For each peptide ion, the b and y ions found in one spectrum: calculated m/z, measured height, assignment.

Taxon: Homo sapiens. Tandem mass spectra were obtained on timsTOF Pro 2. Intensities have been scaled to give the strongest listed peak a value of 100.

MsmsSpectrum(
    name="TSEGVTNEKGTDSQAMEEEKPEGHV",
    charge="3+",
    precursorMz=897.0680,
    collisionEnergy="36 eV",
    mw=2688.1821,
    mz_array=np.array([1108.492, 689.310, 753.339, 924.442, 1186.537, 538.262, 1184.525, 1255.562]),
    intensity_array=np.array([100, 68, 66, 53, 53, 41, 27, 19]),
    ann=["y20++", "b7+", "b15++", "y8+", "y22++", "y5+", "y10+", "y11+"]
)

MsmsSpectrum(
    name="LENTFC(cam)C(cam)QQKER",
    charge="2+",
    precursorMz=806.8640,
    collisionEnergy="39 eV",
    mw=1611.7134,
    mz_array=np.array([458.225, 304.162, 1155.503, 1309.566, 1008.435, 1438.609, 560.315]),
    intensity_array=np.array([100, 75, 56, 44, 43, 39, 31]),
    ann=["b4+", "y2+", "y8+", "b10+", "y7+", "b11+", "y4+"]
)

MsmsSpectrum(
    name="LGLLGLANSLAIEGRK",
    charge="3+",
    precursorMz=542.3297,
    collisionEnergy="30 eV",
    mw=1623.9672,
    mz_array=np.array([529.801, 987.558, 284.197, 673.399, 494.283, 671.396, 602.362, 873.515, 1058.595, 489.278, 756.449, 614.854, 786.483, 567.386, 454.302, 360.235]),
    intensity_array=np.array([100, 86, 83, 76, 54, 54, 48, 47, 47, 46, 41, 33, 33, 21, 20, 18]),
    ann=["y10++", "y9+", "b3+", "y6+", "y9++", "y13++", "y5+", "y8+", "y10+", "y4+", "y15++", "y12++", "y7+", "b6+", "b5+", "y3+"]
)